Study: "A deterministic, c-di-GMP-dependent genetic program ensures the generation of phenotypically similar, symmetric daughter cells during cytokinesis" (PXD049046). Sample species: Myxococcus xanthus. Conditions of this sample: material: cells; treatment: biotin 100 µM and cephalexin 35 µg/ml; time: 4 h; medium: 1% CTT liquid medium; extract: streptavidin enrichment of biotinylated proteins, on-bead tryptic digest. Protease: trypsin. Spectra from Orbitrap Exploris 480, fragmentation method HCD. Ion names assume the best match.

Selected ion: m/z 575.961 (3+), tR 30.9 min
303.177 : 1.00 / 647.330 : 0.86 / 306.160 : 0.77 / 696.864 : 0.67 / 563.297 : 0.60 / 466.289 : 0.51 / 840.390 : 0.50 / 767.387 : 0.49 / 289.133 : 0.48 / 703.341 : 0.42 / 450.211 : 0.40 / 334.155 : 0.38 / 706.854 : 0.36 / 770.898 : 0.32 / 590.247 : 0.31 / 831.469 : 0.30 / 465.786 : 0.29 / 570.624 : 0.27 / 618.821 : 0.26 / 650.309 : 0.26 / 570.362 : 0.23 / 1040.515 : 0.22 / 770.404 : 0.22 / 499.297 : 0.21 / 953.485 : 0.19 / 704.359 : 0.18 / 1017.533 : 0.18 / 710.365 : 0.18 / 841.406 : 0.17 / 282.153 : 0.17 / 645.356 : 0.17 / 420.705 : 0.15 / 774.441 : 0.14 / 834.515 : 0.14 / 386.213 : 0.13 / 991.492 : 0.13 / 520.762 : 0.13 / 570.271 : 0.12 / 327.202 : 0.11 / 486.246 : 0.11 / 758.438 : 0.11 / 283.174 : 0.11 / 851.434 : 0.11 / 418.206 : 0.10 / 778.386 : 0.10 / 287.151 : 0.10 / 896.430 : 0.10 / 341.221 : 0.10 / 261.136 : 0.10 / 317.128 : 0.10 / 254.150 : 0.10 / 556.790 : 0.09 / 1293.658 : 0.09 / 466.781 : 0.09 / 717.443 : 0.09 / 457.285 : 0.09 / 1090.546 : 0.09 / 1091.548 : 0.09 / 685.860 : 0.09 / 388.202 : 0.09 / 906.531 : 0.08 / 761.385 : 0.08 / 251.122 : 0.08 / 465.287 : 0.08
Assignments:
mz,ion
303.177,y2
418.206,y3
590.247,y5
703.341,y6
840.390,y7
420.705,y7 2+
953.485,y8
1040.515,y9
520.762,y9 2+
618.821,y11 2+
1293.658,y12
647.330,y12 2+
696.864,y13 2+
770.404,y14 2+
334.155,b2
761.385,y14-H2O 2+
767.387,b14-H2O 2+
306.160,a2
254.150,int VGP
Best match: WFVGPVSLHLGDDQR [high]
Elemental formula: C79H116N22O22
Theoretical neutral mass: 1724.8635 Da
Bond coverage: 11 of 14
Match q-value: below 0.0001
Residues whose order the peaks leave open: P5-V6, G11-D12, Q14-R15